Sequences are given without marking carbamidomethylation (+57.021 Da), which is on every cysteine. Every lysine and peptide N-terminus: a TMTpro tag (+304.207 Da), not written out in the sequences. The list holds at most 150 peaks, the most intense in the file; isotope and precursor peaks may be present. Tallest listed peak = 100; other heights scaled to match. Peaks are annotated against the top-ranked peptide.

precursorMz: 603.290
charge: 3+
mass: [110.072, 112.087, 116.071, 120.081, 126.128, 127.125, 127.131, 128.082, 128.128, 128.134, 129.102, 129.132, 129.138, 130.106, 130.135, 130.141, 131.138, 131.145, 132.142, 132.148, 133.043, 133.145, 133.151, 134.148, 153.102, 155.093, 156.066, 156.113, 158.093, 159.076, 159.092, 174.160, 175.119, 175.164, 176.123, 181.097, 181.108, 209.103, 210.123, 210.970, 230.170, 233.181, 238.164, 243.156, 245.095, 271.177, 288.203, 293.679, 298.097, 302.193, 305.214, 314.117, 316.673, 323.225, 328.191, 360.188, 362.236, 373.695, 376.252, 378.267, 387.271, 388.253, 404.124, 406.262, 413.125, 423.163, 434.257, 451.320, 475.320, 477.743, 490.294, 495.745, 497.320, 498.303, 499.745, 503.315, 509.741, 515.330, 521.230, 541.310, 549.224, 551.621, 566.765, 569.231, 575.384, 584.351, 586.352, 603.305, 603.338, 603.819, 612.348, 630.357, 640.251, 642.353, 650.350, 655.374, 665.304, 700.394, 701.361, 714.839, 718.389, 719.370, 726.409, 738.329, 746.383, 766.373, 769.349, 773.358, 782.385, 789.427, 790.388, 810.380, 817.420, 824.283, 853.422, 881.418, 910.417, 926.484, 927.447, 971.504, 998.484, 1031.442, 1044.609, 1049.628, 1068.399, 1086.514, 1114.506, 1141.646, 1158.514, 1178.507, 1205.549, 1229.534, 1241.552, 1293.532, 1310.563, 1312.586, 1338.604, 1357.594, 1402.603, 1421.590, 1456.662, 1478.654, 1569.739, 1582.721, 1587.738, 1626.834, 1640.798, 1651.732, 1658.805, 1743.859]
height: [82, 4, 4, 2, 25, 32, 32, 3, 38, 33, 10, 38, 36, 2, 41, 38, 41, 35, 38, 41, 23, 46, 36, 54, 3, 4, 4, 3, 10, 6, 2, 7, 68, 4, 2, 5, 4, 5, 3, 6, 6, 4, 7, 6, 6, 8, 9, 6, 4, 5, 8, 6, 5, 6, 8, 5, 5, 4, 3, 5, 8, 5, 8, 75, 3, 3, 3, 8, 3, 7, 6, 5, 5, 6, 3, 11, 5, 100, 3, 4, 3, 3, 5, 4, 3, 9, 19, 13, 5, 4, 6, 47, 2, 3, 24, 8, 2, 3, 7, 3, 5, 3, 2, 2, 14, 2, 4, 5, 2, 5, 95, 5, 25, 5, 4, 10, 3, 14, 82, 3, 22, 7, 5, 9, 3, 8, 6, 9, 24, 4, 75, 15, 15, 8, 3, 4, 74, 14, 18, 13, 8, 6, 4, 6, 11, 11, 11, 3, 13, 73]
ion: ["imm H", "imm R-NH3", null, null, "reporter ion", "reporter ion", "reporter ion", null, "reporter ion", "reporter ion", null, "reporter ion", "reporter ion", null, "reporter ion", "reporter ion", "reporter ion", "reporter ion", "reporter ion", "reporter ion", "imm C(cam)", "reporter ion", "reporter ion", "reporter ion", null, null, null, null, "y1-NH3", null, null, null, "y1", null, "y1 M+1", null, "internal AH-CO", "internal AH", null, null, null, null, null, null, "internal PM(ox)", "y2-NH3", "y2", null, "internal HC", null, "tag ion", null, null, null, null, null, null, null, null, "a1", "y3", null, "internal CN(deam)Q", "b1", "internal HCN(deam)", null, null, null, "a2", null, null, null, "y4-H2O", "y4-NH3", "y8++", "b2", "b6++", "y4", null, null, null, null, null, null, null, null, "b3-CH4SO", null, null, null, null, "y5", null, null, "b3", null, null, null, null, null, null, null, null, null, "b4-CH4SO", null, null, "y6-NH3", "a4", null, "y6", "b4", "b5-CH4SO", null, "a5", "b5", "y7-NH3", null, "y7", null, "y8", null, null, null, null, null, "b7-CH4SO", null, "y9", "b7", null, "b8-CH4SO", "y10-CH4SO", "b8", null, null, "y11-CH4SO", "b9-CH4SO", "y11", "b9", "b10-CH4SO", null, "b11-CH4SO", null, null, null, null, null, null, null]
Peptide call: TPM(ox)CAHCN(deam)QVIR, probability 95%
Molecular formula: C67[13C]7H123N21[15N]2O23S3
Calculated mass: 1806.8500 Da
Share of listed intensity explained: 74%
Backbone bonds with an ion: 11 of 11
From protein: PDZ and LIM domain protein 5-like (LOC103062788, A0A9F2WB60)
Protein positions: 344-355
Order taken from the database: none

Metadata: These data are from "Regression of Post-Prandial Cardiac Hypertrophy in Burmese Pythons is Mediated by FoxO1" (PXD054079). The material is from Python bivittatus. Recorded for this sample: material: heart ventricle tissue; mixed: pooled feeding timepoints (TMT multiplex). Protease for the digest: trypsin. Acquisition was done on Q Exactive HF-X. Note that fragments of known charge are reported as if singly charged.